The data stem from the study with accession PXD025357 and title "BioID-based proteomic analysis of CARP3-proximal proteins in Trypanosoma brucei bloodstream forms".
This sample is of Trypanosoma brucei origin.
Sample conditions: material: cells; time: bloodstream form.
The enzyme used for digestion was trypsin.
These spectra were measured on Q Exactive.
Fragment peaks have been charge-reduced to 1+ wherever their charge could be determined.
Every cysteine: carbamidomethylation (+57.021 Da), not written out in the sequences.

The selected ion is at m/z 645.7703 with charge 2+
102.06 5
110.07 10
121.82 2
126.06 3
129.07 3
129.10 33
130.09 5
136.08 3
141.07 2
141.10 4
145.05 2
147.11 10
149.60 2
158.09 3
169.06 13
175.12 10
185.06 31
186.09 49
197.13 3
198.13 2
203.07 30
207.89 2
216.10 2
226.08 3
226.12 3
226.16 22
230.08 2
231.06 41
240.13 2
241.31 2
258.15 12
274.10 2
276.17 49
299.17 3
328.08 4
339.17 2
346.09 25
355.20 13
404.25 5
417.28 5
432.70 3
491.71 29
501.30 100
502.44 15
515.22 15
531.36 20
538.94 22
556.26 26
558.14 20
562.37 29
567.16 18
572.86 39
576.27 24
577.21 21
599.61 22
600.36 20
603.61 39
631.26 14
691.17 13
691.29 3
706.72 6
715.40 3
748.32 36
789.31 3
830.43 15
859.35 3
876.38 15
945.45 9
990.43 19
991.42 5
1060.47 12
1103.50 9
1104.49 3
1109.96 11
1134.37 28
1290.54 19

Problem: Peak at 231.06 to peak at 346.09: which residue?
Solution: The peaks are 115.03 apart, matching aspartate (D) with residue mass 115.03.

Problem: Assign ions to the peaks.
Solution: {"147.11": "y1", "404.25": "y3", "501.30": "y4", "715.40": "y6", "830.43": "y7", "945.45": "y8", "1060.47": "y9", "231.06": "b2", "346.09": "b3", "691.17": "b6", "129.10": "y1-H2O", "130.09": "y1-NH3", "258.15": "y2-H2O", "328.08": "b3-H2O", "203.07": "a2", "1290.54": "precursor", "355.20": "int PKE", "102.06": "E immonium"}

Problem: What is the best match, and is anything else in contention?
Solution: {"DDDDDDVPKEK": "99%"}

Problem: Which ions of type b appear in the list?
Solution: b2, b3 and b6.

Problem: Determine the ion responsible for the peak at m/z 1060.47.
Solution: m/z 1060.47 corresponds to y9, i.e. the last 9 residues (DDDDVPKEK), charge 1+.